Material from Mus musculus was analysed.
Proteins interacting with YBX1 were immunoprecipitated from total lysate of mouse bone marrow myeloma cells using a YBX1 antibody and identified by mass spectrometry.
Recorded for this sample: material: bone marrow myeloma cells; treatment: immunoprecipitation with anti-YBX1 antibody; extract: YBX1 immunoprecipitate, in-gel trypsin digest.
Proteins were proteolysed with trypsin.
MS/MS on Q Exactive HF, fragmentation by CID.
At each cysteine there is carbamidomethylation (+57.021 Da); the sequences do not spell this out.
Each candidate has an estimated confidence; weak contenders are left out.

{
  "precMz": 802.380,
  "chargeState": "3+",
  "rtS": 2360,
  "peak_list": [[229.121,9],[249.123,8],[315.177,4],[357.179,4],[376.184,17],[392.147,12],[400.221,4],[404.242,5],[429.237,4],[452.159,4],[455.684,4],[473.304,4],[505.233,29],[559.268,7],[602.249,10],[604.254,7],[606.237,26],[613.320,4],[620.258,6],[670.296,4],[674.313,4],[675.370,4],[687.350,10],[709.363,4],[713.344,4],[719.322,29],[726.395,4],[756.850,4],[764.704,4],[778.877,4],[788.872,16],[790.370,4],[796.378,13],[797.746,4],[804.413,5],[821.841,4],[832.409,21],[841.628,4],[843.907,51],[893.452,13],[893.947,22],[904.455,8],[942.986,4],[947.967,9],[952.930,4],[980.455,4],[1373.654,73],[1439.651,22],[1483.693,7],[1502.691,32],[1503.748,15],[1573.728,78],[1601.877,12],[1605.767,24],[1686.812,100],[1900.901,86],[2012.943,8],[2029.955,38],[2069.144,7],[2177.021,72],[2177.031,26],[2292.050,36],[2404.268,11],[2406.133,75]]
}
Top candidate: IDFEDVIAEPEGTHSFDGIWK, probability 0.90
Molecular formula: C110H157N25O36
Monoisotopic mass: 2404.1223 Da
Bonds covered: 9 of 20
Stretches of unproven order: P10-K21
Identified fragments:
1373.654,y12
1502.691,y13
1573.728,y14
1686.812,y15
843.907,y15²⁺
893.452,y16²⁺
1900.901,y17
2029.955,y18
2177.021,y19
2292.050,y20
229.121,b2
376.184,b3
505.233,b4
620.258,b5
719.322,b6
832.409,b7
2012.943,y18-NH3
602.249,b5-H2O
804.413,a7
796.378,precursor-H2O³⁺
392.147,internal DFE
893.947,y16²⁺ M+1